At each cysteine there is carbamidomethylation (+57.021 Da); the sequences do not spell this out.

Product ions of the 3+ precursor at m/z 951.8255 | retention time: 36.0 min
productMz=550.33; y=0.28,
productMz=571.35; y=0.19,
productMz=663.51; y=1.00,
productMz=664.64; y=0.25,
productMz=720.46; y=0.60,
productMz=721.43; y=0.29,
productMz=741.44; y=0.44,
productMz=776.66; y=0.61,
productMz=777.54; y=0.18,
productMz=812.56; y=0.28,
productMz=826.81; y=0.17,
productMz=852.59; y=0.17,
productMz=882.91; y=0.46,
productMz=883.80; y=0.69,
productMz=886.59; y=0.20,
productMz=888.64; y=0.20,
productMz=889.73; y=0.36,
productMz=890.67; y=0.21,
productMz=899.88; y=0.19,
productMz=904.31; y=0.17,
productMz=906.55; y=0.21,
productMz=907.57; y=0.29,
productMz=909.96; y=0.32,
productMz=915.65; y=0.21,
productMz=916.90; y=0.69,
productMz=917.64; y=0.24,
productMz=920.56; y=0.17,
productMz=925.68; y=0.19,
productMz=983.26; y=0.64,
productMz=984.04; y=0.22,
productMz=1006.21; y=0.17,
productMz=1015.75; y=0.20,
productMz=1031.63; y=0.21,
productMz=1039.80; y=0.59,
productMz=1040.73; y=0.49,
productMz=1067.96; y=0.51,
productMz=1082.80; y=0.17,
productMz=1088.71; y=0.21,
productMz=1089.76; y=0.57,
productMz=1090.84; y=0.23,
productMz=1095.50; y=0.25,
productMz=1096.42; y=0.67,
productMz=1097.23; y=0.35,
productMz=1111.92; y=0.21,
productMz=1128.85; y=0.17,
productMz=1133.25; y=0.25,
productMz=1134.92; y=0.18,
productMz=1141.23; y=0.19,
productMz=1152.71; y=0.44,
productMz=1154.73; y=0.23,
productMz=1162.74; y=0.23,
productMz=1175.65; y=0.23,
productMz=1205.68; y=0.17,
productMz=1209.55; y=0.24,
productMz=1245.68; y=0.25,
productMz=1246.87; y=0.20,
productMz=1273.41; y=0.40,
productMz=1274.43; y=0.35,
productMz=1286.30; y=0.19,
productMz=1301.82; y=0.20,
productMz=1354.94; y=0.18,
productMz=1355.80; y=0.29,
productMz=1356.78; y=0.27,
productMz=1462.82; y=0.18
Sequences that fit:
#1 LGLCEFPENDQFSNLEALLIQIGPK[+8.0142] (0.90)
PTMs: a heavy SILAC label on K25
Explained intensity: 46%
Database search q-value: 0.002
Protein match: DNA mismatch repair protein Msh2 (Msh2, P43247)
Taxon: Mus musculus
Order not fixed by the main ion series: L1-C4, P7-D10, Q11-L15, E16-A17, Q21-I22, P24-K25
Annotated peaks: 550.33 = y5 | 663.51 = y6 | 664.64 = y6+i | 720.46 = b6 | 721.43 = b6+i | 776.66 = y7 | 777.54 = y7+i | 882.91 = b15^2 | 889.73 = y8 | 890.67 = y8+i | 983.26 = b17^2 | 1039.80 = b18^2 | 1067.96 = y19^2 | 1089.76 = y10 | 1090.84 = y10+i | 1096.42 = b19^2 | 1141.23 = y20^2 | 1152.71 = b20^2 | 1175.65 = b10 | 1205.68 = y21^2 | 1273.41 = b22^2 | 1301.82 = b23^2

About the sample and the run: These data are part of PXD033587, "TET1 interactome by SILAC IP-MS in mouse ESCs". Sample from Mus musculus. Sample conditions: material: embryonic stem cells; silac mix: empty vector IP (light) vs Tet1 FLAG IP (heavy). Peptides were generated by digestion with trypsin. Instrument and fragmentation method: LTQ Orbitrap Velos, CID. Fragments were measured at unit resolution, so match them within 0.5 m/z.